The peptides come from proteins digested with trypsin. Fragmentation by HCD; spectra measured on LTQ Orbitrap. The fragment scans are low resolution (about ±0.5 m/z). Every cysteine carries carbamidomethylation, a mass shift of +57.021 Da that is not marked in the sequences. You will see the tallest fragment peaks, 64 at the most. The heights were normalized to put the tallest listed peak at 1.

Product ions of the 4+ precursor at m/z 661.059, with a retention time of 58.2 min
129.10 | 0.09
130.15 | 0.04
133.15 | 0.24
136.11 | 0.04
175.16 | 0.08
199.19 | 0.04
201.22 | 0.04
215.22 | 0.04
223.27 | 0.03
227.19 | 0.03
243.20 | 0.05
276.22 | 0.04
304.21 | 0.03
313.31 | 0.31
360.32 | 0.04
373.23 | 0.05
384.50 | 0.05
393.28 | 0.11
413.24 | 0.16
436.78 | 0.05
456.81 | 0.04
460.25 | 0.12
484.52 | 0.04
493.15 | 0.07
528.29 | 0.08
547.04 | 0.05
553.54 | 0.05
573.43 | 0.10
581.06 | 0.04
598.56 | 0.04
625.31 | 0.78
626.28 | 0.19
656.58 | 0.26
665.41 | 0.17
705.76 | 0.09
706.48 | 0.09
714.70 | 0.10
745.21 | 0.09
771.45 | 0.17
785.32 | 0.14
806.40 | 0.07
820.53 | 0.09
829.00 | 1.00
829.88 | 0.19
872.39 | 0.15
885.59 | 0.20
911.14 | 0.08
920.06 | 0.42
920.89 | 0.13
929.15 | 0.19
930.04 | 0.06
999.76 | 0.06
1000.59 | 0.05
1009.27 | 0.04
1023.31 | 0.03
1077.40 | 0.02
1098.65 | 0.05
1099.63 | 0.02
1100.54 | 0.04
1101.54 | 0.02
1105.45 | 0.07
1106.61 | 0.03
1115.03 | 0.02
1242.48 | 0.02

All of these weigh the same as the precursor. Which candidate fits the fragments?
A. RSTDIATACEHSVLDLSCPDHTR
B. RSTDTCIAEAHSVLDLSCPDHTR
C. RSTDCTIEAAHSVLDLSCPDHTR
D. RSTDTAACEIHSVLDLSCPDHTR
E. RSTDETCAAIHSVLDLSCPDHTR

A
Matching the b and y ions to the spectrum gives 30 for A, 26 for B, 26 for C, 26 for D and 27 for E.

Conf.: 0.99
Peak assignments: 175.16 is y1, 276.22 is y2, 413.24 is y3, 528.29 is y4, 625.31 is y5, 313.31 is y5++, 785.32 is y6, 393.28 is y6++, 872.39 is y7, 436.78 is y7++, 493.15 is y8++, 1100.54 is y9, 460.25 is b4, 573.43 is b5, 373.23 is b7++, 1105.45 is b10, 1242.48 is b11, 665.41 is b12++, 714.70 is b13++, 771.45 is b14++, 829.00 is b15++, 885.59 is b16++, 929.15 is b17++, 1009.27 is b18++, 1115.03 is b20++, 227.19 is b2-NH3, 920.06 is b17-H2O++, 129.10 is a1, 705.76 is b13-H2O++ or b19+++, 626.28 is y5 13C, 1101.54 is y9 13C, 1106.61 is b10 13C